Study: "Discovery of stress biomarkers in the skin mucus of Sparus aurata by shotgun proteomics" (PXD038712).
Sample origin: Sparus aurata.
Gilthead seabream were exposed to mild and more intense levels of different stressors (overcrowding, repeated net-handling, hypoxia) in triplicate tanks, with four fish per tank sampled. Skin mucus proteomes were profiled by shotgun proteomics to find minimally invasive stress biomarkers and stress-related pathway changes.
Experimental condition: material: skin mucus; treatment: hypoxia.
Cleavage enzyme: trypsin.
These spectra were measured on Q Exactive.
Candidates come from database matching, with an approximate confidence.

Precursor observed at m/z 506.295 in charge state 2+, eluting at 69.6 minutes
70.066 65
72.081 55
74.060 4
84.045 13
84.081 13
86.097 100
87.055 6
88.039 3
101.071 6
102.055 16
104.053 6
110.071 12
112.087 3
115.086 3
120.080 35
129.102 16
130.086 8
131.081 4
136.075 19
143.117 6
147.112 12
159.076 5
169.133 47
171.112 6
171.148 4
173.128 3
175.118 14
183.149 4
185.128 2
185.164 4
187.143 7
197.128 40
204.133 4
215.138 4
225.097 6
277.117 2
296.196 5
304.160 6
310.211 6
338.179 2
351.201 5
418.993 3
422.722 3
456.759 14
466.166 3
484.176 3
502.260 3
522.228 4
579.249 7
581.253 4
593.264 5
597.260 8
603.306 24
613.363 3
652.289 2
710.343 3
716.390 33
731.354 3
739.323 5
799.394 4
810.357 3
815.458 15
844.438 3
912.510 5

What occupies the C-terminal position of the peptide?
It is arginine (R).

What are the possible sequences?
VPVLGLEER
Confidence in the match: 0.99
Alternatives: none found

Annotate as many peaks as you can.
175.118 [y1], 304.160 [y2], 603.306 [y5], 716.390 [y6], 815.458 [y7], 912.510 [y8], 456.759 [y8(2+)], 197.128 [b2], 296.196 [b3], 169.133 [a2], 143.117 [internal LG-28], 171.112 [internal LG], 310.211 [internal PVL], 70.066 [imm P], 72.081 [imm V], 84.045 [imm E-18], 86.097 [imm L/I], 102.055 [imm E], 112.087 [imm R-17]
Likely co-fragmented peptide: SHDGSLLASADDFGK (3+, m/z 507.24): 147.112 [y1], 204.133 [y2], 225.097 [b2], 351.201 [y3], 484.176 [b5], 581.253 [y5], 597.260 [b6], 652.289 [y6], 710.343 [b7], 739.323 [y7], 810.357 [y8]